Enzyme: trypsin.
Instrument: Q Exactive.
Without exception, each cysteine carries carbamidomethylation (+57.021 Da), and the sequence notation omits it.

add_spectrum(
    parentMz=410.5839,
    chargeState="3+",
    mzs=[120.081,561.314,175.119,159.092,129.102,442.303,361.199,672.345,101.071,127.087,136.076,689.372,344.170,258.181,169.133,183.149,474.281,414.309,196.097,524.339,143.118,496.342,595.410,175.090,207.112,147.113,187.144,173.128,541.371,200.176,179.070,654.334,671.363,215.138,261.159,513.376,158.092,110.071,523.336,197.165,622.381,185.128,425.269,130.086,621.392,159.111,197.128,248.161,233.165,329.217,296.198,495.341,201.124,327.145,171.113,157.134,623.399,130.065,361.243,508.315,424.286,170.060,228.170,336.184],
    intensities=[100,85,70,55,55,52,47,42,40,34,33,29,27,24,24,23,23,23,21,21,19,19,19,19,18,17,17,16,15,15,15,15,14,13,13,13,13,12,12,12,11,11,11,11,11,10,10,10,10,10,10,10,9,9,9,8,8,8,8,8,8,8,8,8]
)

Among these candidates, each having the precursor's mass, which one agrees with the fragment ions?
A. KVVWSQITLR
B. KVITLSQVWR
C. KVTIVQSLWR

C, peptide KVTIVQSLWR.

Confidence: 0.99
Assigned peaks: 561.314 y4+; 175.119 y1+; 159.092 imm(W); 442.303 b4+; 361.199 y2+; 672.345 y5-NH3+; 101.071 imm(Q); 689.372 y5+; 344.170 y2-NH3+; 474.281 y3+; 414.309 a4+; 524.339 b5-NH3+; 187.144 int(TI-CO); 173.128 int(VT-CO); 541.371 b5+; 200.176 a2+; 671.363 y5-H2O+; 215.138 int(TI); 513.376 a5+; 158.092 y1-NH3+; 197.128 int(TI-H2O); 329.217 b3+; 201.124 int(VT); 424.286 b4-H2O+; 228.170 b2+; 336.184 y5-H2O++